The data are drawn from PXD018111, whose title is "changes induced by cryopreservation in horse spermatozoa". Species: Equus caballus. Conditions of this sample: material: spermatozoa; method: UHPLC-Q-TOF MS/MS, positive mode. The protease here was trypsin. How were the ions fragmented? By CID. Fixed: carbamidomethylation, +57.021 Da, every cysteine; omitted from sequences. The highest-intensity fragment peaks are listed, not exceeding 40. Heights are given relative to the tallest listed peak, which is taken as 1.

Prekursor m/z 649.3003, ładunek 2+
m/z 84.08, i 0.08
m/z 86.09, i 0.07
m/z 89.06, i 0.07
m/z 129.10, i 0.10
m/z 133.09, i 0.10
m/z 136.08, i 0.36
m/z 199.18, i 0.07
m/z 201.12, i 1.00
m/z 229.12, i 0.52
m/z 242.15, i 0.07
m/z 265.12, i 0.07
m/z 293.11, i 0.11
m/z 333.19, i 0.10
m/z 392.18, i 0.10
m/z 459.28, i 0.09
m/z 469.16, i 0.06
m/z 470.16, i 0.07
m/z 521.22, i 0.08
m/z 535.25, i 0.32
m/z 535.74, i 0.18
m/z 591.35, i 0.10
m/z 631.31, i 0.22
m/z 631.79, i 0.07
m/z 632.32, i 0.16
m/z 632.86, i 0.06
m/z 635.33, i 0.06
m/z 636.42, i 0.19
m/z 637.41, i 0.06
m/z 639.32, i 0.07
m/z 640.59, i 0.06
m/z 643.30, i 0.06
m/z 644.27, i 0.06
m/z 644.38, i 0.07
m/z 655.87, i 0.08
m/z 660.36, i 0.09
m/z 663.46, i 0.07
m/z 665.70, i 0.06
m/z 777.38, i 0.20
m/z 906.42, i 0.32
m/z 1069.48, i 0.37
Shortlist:
#1 DIYEEDSIWK | 65%
#2 something else | 35%
Observed mass: 1296.586 Da
Marked peaks: 84.08 K-17 immonium, 86.09 L/I immonium, 129.10 y1-18, 136.08 Y immonium, 201.12 a2, 229.12 b2, 265.12 int. YE-28, 293.11 int. YE, 333.19 y2, 392.18 b3, 521.22 b4, 535.25 y8^2+, 631.31 y5-17, 777.38 y6, 906.42 y7, 1069.48 y8